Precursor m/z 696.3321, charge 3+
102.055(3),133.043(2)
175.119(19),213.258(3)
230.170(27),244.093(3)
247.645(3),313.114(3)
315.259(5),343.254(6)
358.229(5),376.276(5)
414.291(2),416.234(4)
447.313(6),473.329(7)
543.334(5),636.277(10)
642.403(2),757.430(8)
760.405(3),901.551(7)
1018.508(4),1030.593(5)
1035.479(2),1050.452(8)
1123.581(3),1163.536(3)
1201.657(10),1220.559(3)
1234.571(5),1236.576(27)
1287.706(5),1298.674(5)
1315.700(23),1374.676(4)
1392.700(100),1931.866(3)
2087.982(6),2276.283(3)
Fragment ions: y1 175.119, y3 2+ 247.645, b1 358.229, b5 760.405, Imm-E 102.055, Imm-C(cam) 133.043, whole tag 230.170
Sequence: (tmt)-QVSSEC(cam)QGEMLDYRR
Posterior probability: 90%
PTMs: a TMT 6/10/11-plex tag on the N-terminus and carbamidomethylation on C6 | Molecular formula: C82[13C]4H140N25[15N]O30S2 | Matched intensity: 17% | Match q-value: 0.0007 | From protein: Golgi apparatus protein 1 (GLG1, Q92896) | Location: 414-428 | Protein's organism: Homo sapiens | Order taken from the database: V2-E5, C6-D12, Y13-R14

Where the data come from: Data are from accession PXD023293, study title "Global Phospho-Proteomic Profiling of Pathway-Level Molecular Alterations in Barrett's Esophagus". Species sampled: Homo sapiens. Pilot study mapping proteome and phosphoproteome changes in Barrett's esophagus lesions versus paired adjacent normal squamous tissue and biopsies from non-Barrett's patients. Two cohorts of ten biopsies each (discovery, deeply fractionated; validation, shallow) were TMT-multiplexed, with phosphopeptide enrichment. Conditions of this sample: material: esophageal biopsy; multiplexed: Barrett's esophagus, paired adjacent normal and non-Barrett's control biopsies. Enzyme: trypsin. Spectra from Q Exactive HF-X. Charge deconvolution was applied to those fragments whose charge was readable.